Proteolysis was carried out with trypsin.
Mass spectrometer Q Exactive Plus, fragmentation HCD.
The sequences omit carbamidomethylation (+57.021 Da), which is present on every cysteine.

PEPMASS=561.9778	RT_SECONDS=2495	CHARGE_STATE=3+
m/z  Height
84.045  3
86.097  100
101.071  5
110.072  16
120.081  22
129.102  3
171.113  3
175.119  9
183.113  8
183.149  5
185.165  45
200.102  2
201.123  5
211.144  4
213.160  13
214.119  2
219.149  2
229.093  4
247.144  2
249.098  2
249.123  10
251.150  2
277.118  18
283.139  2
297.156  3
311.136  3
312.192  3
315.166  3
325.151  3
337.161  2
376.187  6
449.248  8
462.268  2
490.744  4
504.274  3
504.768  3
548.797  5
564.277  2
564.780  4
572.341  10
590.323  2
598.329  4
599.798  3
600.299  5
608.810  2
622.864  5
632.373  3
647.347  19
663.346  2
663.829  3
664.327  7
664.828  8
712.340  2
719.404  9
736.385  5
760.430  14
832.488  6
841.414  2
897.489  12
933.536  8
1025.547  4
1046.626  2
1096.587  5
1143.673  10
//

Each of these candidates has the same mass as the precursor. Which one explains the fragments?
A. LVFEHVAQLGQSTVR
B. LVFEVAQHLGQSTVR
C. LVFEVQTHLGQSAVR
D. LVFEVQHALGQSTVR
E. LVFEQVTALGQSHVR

B, namely LVFEVAQHLGQSTVR. b and y ions with a match: 8 for A, 13 for B, 6 for C, 10 for D and 4 for E.

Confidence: firm, 99%
Interpreted peaks:
  175.119 y1
  462.268 y4
  590.323 y5
  647.347 y6
  760.430 y7
  897.489 y8
  449.248 y8++
  1025.547 y9
  1096.587 y10
  548.797 y10++
  598.329 y11++
  736.385 y13++
  213.160 b2
  504.274 y9-H2O++
  504.768 y9-NH3++
  185.165 a2
  171.113 internal VA
  183.113 internal TV-H2O
  200.102 internal AQ
  201.123 internal TV
  219.149 internal VF-CO
  247.144 internal VF
  249.123 internal FE-CO
  251.150 internal HL
  277.118 internal FE
  337.161 internal AQH
  376.187 internal VFE
  84.045 immonium E-H2O
  86.097 immonium L/I
  101.071 immonium Q
  110.072 immonium H
  120.081 immonium F
Probably co-isolated: LNGGVTPLTLSSELKR, charge 3, m/z 562.33; its peaks: y5 632.373, y6 719.404, y7 832.488, y8 933.536, y9 1046.626, y10 1143.673